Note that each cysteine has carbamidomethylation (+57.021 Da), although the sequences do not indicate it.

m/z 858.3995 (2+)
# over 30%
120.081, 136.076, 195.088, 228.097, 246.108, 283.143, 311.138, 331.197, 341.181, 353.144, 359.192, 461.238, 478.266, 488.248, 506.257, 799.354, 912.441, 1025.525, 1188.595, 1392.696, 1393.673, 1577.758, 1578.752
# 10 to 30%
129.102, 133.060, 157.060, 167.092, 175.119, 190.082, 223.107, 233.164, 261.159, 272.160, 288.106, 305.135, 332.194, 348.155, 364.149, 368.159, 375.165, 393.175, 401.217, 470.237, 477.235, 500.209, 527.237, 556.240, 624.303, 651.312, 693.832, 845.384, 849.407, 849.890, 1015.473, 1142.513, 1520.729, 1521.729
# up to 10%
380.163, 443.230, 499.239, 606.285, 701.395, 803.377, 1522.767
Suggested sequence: HGQGFYLLSSSEYAR with an M+1 precursor
ID confidence: 90%
Mods: none; Intensity explained: 33%; Backbone bonds with an ion: 9 of 14
Ion assignments: 120.081 -> F immonium; 136.076 -> Y immonium; 167.092 -> a(2); 175.119 -> y(1); 195.088 -> b(2); 305.135 -> b(3)-H2O; 364.149 -> internal EYA; 368.159 -> internal GFY; 380.163 -> b(4); 499.239 -> a(5); 527.237 -> b(5); 799.354 -> y(7); 803.377 -> b(7); 849.407 -> precursor-NH3++; 912.441 -> y(8); 1025.525 -> y(9); 1188.595 -> y(10); 1392.696 -> y(12); 1520.729 -> y(13); 1521.729 -> y(13) isotope; 1577.758 -> y(14); 1578.752 -> y(14) isotope

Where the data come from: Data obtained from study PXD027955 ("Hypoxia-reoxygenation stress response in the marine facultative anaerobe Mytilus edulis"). Sample: Mytilus edulis. Conditions of this sample: material: digestive gland mitochondria; extract: phosphoprotein enrichment; treatment: hypoxia-reoxygenation (10 min anoxia, 15 min reoxygenation). Proteolysis was carried out with trypsin. The mass spectrometer used for acquisition was Q Exactive.